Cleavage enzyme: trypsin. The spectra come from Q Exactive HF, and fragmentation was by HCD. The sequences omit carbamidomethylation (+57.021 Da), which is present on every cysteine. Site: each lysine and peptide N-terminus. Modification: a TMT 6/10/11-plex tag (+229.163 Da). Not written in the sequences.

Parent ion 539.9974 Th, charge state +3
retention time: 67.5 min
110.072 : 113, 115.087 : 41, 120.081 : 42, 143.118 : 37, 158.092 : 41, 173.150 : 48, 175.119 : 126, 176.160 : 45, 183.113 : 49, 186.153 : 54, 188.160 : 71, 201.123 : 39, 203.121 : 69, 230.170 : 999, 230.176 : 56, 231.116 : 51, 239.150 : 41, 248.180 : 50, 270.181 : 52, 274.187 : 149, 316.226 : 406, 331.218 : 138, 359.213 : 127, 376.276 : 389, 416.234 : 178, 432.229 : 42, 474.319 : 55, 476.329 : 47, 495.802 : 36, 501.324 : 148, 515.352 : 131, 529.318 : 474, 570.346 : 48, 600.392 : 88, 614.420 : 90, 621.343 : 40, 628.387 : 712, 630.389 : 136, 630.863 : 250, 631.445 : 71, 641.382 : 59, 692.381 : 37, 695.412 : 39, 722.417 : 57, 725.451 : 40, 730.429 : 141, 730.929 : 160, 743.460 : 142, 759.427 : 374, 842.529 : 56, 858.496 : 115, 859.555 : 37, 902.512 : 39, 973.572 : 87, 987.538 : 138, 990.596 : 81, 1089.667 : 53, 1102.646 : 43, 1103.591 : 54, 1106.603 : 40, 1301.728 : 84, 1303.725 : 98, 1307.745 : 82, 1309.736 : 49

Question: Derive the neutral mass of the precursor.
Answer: 1616.970 Da [(m/z − 1.00728) × 3].

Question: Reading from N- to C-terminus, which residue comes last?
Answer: K (lysine).

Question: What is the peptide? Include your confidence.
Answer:
1. EGLVMVEVRK (99%)

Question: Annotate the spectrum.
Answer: 230.170 [whole tag], 628.387 [b4], 529.318 [b3], 316.226 [y3²⁺], 376.276 [y1], 759.427 [b5], 416.234 [b2], 501.324 [a3], 743.460 [y4-NH3], 987.538 [b7], 331.218 [a1], 630.389 [y9²⁺], 515.352 [y2-NH3], 359.213 [b1], 858.496 [b6], 614.420 [y3-NH3], 600.392 [a4], 973.572 [y6-NH3], 990.596 [y6], 631.445 [y3], 203.121 [internal VM-CO], 842.529 [y5-NH3], 1089.667 [y7], 270.181 [internal GLV], 231.116 [internal VM], 859.555 [y5], 495.802 [y6²⁺]

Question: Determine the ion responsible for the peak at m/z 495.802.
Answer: m/z 495.802 represents y6²⁺, namely the last 6 residues (MVEVRK), charge 2+.

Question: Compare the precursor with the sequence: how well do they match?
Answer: The calculated value is m/z 539.9969, and the resulting error is +0.9 ppm.

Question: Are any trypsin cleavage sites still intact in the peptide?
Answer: Missed sites: 1, after R9.